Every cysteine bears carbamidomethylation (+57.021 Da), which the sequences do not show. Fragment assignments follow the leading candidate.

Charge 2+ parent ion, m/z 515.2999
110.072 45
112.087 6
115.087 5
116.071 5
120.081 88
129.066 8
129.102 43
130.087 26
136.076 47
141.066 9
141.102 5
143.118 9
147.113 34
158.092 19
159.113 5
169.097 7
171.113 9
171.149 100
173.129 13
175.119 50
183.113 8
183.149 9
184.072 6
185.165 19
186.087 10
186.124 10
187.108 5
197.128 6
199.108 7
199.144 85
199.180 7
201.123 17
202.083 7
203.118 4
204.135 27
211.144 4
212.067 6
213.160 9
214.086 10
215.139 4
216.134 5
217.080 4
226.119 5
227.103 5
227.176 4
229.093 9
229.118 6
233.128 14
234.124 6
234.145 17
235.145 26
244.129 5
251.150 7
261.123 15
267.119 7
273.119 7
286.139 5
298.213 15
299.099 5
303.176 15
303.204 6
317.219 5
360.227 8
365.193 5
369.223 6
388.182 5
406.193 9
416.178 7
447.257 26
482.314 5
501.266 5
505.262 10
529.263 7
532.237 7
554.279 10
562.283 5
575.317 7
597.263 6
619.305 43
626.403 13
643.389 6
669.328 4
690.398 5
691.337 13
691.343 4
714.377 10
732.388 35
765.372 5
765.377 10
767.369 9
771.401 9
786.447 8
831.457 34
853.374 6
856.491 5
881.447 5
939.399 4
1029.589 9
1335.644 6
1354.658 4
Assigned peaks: y1-H2O 129.102, y1-NH3 130.087, y1 147.113, a2 171.149, y2-H2O 186.124, y2-NH3 187.108, b2 199.144, y2 204.135, int SGV-H2O 226.119, int SGV 244.129, int LGD 286.139, b3 298.213, y3 303.204, y4 360.227, y5 447.257, y6 562.283, y7 619.305, y8-H2O 714.377, y8 732.388, y9 831.457, parent 1029.589
Matches:
1. VVVLGDSGVGK 0.99
Modified residues: none
Formula: C45H80N12O15
Calculated mass: 1028.5866 Da
Precursor mass error: -1.3 ppm
Backbone bonds with an ion: 9 of 10
Order not fixed by the main ion series: none

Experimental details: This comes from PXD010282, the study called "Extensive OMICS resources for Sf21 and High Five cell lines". Species in the dataset: Spodoptera frugiperda and Trichoplusia ni. Recorded for this sample: strain: Sf21; material: cells; extract: tryptic peptides, high pH reversed-phase prefractionated; method: MaxQuant Andromeda peak list, HCD FTMS. Protein digestion was performed with trypsin. Note that fragments of known charge are reported as if singly charged.